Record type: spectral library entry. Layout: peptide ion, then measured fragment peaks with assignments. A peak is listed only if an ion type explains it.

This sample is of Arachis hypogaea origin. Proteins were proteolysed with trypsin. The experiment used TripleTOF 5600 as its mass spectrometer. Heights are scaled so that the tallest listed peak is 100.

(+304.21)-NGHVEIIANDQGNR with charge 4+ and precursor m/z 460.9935
346.181 47 y(3)+
356.706 26 b(4)++
419.254 16 b(1)+
474.242 41 y(4)+
476.285 42 b(2)+
534.302 16 b(7)++
585.331 65 a(3)+
613.336 45 b(3)+
841.436 100 b(5)+
Match confidence: almost certain, 99%

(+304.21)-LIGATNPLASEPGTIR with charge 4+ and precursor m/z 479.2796
175.116 32 y(1)+
305.215 15 cleaved tag
389.253 7 y(3)+
418.295 100 b(1)+
446.265 12 y(4)+
463.264 7 y(9)-H2O++
526.290 11 y(5)-NH3+
531.385 27 b(2)+
543.327 82 y(5)+
588.397 14 b(3)+
659.439 14 b(4)+
672.381 6 y(6)+
759.402 13 y(7)+
830.438 21 y(8)+
874.544 7 b(6)+
Match confidence: almost certain, 99%

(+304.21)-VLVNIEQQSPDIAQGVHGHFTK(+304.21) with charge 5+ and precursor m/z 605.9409
300.120 9 int. SPD
305.212 10 cleaved tag
376.290 6 a(1)+
404.276 53 b(1)+
451.312 9 y(1)+
489.372 4 a(2)+
517.369 33 b(2)+
552.359 5 y(2)+
616.430 15 b(3)+
699.447 6 y(3)+
730.477 20 b(4)+
807.447 12 y(12)++
836.499 4 y(4)+
855.964 6 y(13)++
893.501 10 y(5)+
972.600 4 b(6)+
1030.580 6 y(6)+
1210.708 100 b(8)-H2O+
1297.720 7 b(9)-H2O+
1385.754 13 y(10)+
Match confidence: almost certain, 99%